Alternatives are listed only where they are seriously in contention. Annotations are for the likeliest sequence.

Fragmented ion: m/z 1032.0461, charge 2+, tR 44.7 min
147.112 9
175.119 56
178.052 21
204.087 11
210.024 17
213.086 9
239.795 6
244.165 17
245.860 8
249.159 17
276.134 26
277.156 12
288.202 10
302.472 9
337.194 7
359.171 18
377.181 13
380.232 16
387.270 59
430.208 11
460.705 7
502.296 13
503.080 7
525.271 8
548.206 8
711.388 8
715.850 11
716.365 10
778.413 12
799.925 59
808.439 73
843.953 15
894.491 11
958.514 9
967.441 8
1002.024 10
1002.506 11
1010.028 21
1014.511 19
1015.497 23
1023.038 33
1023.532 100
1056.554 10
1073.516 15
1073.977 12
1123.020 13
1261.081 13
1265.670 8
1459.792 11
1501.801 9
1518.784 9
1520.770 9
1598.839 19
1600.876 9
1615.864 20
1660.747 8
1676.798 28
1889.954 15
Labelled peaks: y1 +R = 175.119 | y2 +L = 288.202 | y3 +V = 387.270 | y4 +D = 502.296 | y12(2+) = 711.388 | y14 +PP = 1615.864 | y14(2+) = 808.439 | y15(2+) +A = 843.953 | y16(2+) +T = 894.491 | y17(2+) +Q = 958.514 | b2 +FQ = 276.134 | b3 +T = 377.181 | b15 = 1676.798 | y9-17 = 1056.554 | y13-17 = 1501.801 | y14-17 = 1598.839 | y14-17(2+) = 799.925 | b3-18 = 359.171 | b4-18 = 430.208 | prec-18(2+) = 1023.038 | prec-17(2+) = 1023.532
Suggested sequence: FQTAPPGKYPNGFRDVLR
Assignment confidence: 99%
Elemental formula: C95H143N27O25; Mass error: +1.4 ppm; Intensity explained: 58%; Bonds covered: 9 of 17; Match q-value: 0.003; Protein: Mitochondrial carnitine/acylcarnitine carrier protein (Slc25a20, P97521); Protein positions: 237-254; Neutral mass: 2062.078 Da

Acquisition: The specimen is from Rattus norvegicus. The sample: material: cardiac mitochondria; treatment: ex vivo ischemia-reperfusion; medium: hyperglycemic Krebs-Henseleit buffer. The proteins were cleaved with trypsin. Tandem mass spectra were obtained on Q Exactive HF.